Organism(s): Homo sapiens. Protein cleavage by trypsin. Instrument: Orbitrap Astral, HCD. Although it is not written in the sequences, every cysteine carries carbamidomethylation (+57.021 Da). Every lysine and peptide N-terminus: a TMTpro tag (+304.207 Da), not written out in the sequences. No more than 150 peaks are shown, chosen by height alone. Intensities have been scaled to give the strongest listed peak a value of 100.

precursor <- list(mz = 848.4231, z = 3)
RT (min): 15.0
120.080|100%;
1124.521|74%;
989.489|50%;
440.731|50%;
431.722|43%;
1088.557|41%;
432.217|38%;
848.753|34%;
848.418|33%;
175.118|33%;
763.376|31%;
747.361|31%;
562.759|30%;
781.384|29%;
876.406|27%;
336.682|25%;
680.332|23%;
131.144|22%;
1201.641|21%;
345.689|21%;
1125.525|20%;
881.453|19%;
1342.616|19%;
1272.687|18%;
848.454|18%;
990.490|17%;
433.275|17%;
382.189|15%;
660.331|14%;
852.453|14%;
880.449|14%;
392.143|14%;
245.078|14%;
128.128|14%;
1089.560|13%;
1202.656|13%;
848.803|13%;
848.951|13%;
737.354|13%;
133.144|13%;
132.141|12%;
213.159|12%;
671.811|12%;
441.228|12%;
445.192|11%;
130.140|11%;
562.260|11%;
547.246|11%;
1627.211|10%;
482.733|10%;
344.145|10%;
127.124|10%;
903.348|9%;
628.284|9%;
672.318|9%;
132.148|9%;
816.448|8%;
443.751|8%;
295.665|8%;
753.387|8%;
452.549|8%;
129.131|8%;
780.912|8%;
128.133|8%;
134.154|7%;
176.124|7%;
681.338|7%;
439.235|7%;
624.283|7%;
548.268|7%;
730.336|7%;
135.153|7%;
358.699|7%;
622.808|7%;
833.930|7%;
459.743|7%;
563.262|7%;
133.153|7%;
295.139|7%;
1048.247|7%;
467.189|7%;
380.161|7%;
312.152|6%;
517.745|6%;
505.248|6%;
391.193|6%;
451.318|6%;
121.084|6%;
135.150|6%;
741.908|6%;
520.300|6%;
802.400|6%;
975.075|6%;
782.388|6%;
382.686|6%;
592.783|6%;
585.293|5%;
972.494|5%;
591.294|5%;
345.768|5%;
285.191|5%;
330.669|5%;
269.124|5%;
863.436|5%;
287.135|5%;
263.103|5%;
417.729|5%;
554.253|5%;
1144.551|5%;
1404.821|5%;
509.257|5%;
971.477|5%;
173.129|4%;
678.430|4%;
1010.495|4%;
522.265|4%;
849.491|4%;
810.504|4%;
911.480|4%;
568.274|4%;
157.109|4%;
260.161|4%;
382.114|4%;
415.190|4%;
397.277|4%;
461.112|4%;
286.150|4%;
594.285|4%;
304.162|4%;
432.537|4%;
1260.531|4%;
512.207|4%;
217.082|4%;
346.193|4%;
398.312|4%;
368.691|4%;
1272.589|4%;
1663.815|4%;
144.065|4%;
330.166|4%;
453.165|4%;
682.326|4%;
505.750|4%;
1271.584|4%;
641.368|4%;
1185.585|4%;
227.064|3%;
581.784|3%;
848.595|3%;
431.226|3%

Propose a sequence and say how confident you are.
QSCTVEDFALVLESIDQER (99%)

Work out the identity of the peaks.
175.118 -> y1 | 304.162 -> y2 | 432.217 -> y3 | 547.246 -> y4 | 660.331 -> y5 | 330.669 -> y5^2 | 747.361 -> y6 | 876.406 -> y7 | 989.489 -> y8 | 1088.557 -> y9 | 1201.641 -> y10 | 1272.687 -> y11 | 1663.815 -> y14 | 433.275 -> b1 | 520.300 -> b2 | 680.332 -> b3 | 781.384 -> b4 | 880.449 -> b5 | 1124.521 -> b7 | 1271.584 -> b8 | 1342.616 -> b9 | 157.109 -> y1-18 | 286.150 -> y2-18 | 287.135 -> y2-17 | 415.190 -> y3-17 | 730.336 -> y6-17 | 971.477 -> y8-18 | 763.376 -> b4-18 | 753.387 -> a4 | 852.453 -> a5 | 213.159 -> internal LV | 217.082 -> internal ES | 227.064 -> internal ED-18 | 245.078 -> internal ED | 263.103 -> internal DF | 330.166 -> internal TVE | 344.145 -> internal VED | 392.143 -> internal EDF | 445.192 -> internal TVED | 120.080 -> Imm-F | 127.124 -> tag reporter | 128.128 -> tag reporter | 128.133 -> tag reporter | 129.131 -> tag reporter | 130.140 -> tag reporter | 131.144 -> tag reporter | 132.141 -> tag reporter | 132.148 -> tag reporter | 133.144 -> tag reporter | 133.153 -> tag reporter | 134.154 -> tag reporter | 135.150 -> tag reporter | 135.153 -> tag reporter | 121.084 -> Imm-F+i | 176.124 -> y1+i | 681.338 -> b3+i | 782.388 -> b4+i | 990.490 -> y8+i | 1089.560 -> y9+i | 1125.525 -> b7+i | 1272.589 -> b8+i

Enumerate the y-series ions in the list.
y1, y2, y3, y4, y5, y6, y7, y8, y9, y10, y11 and y14.

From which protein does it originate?
Sacsin (SACS, Q9NZJ4), residues 2393 to 2411.